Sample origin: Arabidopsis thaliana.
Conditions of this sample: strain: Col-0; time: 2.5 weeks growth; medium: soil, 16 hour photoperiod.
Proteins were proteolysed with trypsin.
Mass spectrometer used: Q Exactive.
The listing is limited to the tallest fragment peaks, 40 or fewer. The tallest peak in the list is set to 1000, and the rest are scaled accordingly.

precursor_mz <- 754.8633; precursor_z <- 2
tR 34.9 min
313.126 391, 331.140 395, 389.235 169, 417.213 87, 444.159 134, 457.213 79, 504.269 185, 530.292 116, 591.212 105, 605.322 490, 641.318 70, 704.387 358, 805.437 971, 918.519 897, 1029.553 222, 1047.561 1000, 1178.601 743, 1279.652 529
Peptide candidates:
1. NDTMELTVTDIEK [almost certain, 99%]
Molecular formula: C62H105N15O26S
Explained intensity: 81%
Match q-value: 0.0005
Protein match: ATP synthase subunit delta, chloroplastic (ATPD, Q9SSS9)
Protein's organism: Arabidopsis thaliana
Interpreted peaks:
* 504.27 = y_4
* 605.32 = y_5 +T
* 704.39 = y_6 +V
* 805.44 = y_7 +T
* 918.52 = y_8 +L
* 1047.56 = y_9 +E
* 1178.60 = y_10 +M
* 1279.65 = y_11 +T
* 591.21 = b_5
* 1029.55 = y_9-H2O
* 444.16 = b_4-H2O